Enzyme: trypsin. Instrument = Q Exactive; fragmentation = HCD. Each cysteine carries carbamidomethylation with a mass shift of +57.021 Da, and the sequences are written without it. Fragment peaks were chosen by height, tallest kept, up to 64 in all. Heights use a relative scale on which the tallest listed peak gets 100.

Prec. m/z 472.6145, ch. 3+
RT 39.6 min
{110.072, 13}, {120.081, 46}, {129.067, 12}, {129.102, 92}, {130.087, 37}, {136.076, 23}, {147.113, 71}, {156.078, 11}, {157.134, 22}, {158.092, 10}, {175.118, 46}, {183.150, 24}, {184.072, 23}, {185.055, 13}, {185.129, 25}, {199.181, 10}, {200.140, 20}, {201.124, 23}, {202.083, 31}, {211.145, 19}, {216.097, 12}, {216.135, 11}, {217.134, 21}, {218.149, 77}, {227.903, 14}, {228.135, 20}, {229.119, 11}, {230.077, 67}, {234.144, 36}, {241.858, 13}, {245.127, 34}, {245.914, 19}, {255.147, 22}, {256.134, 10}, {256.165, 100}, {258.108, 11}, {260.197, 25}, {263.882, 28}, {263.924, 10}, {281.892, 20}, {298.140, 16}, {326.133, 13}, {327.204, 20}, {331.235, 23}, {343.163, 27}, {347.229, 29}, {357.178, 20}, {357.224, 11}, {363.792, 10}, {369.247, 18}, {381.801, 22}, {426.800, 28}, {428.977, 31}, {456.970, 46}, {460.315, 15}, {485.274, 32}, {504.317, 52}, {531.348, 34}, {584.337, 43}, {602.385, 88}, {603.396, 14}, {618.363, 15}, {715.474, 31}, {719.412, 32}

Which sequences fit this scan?
1) KVQEVLTNPFLK	almost certain

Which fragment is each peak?
120.081 F immonium, 129.102 y1-H2O, 130.087 y1-NH3, 147.113 y1, 211.145 b2-NH3, 260.197 y2, 357.178 internal VQE, 485.274 b4, 504.317 y4, 584.337 b5, 618.363 y5, 719.412 y6

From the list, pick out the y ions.
y1, y2, y4, y5 and y6.